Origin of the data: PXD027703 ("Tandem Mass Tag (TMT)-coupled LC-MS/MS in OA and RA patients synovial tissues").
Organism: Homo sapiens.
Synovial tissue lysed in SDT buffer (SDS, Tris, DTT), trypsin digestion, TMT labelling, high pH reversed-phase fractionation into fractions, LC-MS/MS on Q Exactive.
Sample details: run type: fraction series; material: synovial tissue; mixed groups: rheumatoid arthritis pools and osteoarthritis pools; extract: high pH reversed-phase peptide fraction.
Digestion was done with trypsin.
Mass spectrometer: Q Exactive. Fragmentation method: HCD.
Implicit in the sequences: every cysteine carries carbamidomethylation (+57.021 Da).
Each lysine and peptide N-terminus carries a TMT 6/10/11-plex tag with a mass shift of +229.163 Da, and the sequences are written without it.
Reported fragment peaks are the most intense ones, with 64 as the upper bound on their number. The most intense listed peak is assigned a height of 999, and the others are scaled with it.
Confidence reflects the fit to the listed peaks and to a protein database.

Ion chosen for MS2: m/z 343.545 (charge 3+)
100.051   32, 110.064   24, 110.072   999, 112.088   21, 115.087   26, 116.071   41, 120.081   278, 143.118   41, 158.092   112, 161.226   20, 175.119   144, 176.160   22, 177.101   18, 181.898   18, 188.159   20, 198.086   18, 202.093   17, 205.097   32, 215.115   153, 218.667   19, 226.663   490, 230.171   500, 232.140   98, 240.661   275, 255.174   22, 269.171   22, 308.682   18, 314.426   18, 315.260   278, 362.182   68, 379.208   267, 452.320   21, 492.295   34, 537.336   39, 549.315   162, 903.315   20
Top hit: LHGLFGR
Estimated confidence: high
Cleavages seen: 5 of 6
Precursor neutral mass: 1027.613 Da
Termini: one end was not made by the enzyme
Order taken from the database: L1-H2
Fragment matches: [(110.072, "Imm-H"), (112.088, "Imm-R-NH3"), (120.081, "Imm-F"), (158.092, "y1-NH3"), (175.119, "y1"), (177.101, "internal FG-CO"), (205.097, "internal FG"), (215.115, "y2-NH3"), (230.171, "intact tag"), (232.140, "y2"), (240.661, "b2++"), (269.171, "b3++"), (315.260, "a1"), (362.182, "y3-NH3"), (379.208, "y3"), (452.320, "a2"), (492.295, "y4"), (537.336, "b3"), (549.315, "y5")]